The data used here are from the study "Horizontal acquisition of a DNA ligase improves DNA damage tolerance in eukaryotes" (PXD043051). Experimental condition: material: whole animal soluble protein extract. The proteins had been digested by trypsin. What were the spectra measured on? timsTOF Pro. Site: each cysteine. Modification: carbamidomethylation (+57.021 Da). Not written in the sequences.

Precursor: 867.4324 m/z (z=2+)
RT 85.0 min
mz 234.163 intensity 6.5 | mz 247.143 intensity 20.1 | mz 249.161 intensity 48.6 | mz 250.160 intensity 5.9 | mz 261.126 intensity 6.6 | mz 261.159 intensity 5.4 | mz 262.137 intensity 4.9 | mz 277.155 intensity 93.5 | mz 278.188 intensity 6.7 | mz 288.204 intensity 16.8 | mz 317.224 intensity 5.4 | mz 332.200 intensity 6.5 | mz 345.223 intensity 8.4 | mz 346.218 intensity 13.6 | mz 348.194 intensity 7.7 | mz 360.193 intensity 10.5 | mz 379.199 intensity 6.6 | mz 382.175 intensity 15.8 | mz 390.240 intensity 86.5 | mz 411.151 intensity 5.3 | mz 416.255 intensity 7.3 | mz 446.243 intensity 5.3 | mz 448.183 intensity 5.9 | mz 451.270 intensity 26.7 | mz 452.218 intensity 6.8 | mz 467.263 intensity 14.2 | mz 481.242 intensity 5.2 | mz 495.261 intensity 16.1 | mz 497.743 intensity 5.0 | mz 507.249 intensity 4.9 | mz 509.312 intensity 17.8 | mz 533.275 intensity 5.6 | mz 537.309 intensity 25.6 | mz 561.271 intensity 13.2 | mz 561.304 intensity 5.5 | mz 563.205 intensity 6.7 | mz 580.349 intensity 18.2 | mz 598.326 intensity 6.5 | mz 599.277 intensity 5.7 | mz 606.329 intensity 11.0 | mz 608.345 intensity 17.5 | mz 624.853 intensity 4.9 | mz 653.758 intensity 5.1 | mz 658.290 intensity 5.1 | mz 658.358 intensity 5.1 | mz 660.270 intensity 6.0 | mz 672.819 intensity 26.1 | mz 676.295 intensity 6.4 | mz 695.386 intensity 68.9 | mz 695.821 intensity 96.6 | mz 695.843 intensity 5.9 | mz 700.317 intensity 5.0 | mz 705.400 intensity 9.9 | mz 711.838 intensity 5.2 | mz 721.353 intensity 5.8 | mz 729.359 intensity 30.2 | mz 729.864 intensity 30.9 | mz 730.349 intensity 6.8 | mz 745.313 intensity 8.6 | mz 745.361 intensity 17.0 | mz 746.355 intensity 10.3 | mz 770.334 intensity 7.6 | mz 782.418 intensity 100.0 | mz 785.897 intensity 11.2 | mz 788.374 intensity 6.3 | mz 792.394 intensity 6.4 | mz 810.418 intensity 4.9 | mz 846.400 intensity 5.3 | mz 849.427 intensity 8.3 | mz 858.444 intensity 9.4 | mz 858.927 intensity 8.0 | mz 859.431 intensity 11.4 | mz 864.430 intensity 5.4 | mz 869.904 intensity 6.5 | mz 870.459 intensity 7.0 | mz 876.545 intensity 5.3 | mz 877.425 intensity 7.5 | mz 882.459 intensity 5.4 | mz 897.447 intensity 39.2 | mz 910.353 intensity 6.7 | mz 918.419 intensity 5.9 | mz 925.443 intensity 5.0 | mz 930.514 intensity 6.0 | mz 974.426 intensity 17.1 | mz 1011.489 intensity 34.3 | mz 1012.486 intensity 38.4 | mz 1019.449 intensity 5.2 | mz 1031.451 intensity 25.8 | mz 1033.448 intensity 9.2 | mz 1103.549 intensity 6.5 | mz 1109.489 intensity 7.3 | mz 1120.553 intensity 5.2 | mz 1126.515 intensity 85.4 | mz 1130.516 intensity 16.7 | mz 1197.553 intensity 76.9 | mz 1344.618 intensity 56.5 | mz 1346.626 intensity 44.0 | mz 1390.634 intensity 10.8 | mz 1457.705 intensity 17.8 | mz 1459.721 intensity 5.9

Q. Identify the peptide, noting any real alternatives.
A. YLIFADNDSPFYLR
Confidence: confident

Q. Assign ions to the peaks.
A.
782.418 → y6
277.155 → b2
390.240 → b3
1126.515 → y9
1197.553 → y10
695.386 → y5
1344.618 → y11
249.161 → a2
897.447 → y7
1012.486 → y8 M+1
1011.489 → y8
729.864 → y12^2 M+1
729.359 → y12^2
451.270 → y3
672.819 → y11^2
537.309 → b4
580.349 → a5
509.312 → a4
1457.705 → y12
608.345 → b5
288.204 → y2
859.431 → p-NH3^2 M+1
785.897 → y13^2
858.927 → p-NH3^2
1109.489 → y9-NH3
332.200 → int IFA
598.326 → y4
448.183 → int FADN
599.277 → y10^2
261.159 → int IF

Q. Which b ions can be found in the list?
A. b2, b3, b4 and b5.

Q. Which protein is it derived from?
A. Histone-lysine N-methyltransferase eggless (EDS130_LOCUS10167, A0A813P8I1, Adineta ricciae), residues 113 to 126; number of other genes with the same peptide: 1.